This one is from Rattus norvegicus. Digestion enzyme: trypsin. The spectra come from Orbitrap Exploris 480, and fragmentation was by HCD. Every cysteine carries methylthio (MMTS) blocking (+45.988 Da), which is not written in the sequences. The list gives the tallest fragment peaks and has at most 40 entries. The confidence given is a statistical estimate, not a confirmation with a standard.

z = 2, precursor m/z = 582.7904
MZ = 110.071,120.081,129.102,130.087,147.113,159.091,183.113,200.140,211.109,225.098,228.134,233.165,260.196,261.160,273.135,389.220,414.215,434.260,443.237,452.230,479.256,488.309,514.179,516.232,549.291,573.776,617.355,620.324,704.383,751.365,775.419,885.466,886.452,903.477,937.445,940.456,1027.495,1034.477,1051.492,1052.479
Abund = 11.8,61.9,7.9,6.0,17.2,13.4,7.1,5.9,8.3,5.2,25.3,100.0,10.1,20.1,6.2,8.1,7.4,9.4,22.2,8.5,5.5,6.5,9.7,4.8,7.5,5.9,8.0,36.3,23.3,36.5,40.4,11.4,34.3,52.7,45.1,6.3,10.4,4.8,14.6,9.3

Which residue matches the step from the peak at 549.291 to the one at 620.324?
For a gap of 71.033, the match is alanine (A), with residue mass 71.037.

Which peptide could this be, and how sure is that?
INWMADSSLK [very high]

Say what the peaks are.
129.102  y1-H2O
130.087  y1-NH3
147.113  y1
159.091  imm(W)
200.140  a2
211.109  b2-NH3
228.134  b2
260.196  y2
414.215  b3
434.260  y4
549.291  y5
573.776  precursor-H2O++
620.324  y6
751.365  y7
937.445  y8
1051.492  y9
Likely also present: FIQASEDLLK, 2+, precursor 582.32. Ions: b2 261.160, b3 389.220, y4 488.309, y5 617.355, y6 704.383, y7 775.419, y8 903.477